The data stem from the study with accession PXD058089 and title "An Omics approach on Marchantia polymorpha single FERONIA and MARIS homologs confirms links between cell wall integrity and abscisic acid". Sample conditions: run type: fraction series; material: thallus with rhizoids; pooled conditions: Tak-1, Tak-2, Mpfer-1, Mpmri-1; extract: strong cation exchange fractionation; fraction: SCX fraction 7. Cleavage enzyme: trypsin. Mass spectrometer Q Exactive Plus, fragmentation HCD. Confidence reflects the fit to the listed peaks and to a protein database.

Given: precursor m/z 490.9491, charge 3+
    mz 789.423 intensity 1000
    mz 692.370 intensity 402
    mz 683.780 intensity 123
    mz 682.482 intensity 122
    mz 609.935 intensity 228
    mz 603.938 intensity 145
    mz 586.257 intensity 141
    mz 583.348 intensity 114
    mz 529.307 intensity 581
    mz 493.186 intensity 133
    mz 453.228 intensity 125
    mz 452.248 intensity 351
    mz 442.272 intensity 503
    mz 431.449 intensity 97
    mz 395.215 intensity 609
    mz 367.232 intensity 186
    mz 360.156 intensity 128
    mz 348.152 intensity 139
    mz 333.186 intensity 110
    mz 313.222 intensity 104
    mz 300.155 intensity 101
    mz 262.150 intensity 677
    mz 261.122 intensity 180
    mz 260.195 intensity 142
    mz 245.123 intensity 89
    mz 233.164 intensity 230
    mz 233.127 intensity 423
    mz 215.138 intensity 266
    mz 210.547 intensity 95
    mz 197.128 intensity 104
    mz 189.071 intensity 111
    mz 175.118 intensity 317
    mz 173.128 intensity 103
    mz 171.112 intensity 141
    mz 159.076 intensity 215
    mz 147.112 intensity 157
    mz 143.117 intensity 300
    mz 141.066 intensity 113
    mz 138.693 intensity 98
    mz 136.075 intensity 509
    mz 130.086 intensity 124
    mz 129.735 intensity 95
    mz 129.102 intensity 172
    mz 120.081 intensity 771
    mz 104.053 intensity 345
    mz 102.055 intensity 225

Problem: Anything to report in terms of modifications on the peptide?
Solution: No reportable modification.

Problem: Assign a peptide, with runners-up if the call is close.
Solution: ELGIGIVPYSPLGR
Estimated probability: 0.99

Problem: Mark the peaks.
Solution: 102.055 [a1], 136.075 [Imm-Y], 143.117 [internal LG-CO], 171.112 [internal LG], 175.118 [y1], 197.128 [internal VP], 215.138 [a2], 233.127 [internal PY-CO], 261.122 [internal PY], 300.155 [b3], 348.152 [internal PYS], 367.232 [internal GIVP], 395.215 [y7²⁺], 442.272 [y4], 452.248 [b5-H2O], 529.307 [y5], 583.348 [b6], 692.370 [y6], 789.423 [y7]

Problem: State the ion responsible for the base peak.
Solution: m/z: 789.423 | Ion: y7 | Description: the last 7 residues (PYSPLGR), charge 1+